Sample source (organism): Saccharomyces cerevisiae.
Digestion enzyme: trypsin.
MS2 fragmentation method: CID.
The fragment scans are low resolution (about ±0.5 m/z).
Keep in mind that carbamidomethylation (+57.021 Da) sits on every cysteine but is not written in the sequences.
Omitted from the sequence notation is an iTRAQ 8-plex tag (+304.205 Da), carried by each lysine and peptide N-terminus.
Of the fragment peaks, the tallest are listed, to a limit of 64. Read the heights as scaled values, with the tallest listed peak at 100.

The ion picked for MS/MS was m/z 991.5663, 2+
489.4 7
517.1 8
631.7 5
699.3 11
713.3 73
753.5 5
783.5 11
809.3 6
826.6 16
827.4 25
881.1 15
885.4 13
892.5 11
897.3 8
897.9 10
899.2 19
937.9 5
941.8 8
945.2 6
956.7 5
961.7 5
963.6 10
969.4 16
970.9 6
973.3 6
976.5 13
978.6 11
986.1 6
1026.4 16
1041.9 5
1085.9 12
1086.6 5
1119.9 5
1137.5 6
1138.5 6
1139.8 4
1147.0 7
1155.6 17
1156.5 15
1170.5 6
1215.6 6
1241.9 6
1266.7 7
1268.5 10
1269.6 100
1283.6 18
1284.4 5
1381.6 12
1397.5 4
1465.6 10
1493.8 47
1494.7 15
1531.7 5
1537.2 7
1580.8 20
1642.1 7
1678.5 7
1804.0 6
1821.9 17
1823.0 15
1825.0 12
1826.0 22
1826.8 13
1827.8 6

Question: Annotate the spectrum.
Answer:
ion	m/z
y_5	517.1
y_7	713.3
y_8	826.6
y_10	1026.4
y_11	1155.6
y_12	1283.6
y_14	1493.8
y_15	1580.8
b_2	489.4
b_4	699.3
b_5	827.4
b_9	1269.6
y_11-H2O	1137.5
y_12-NH3	1266.7
y_14 13C	1494.7

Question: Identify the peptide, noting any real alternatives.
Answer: PSPIQEEAIPVAITGR
Probability: 99%
Next best: none close

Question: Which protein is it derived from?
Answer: ATP-dependent RNA helicase DHH1 (DHH1, P39517), residues 69 to 84.

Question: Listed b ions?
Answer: b2, b4, b5 and b9.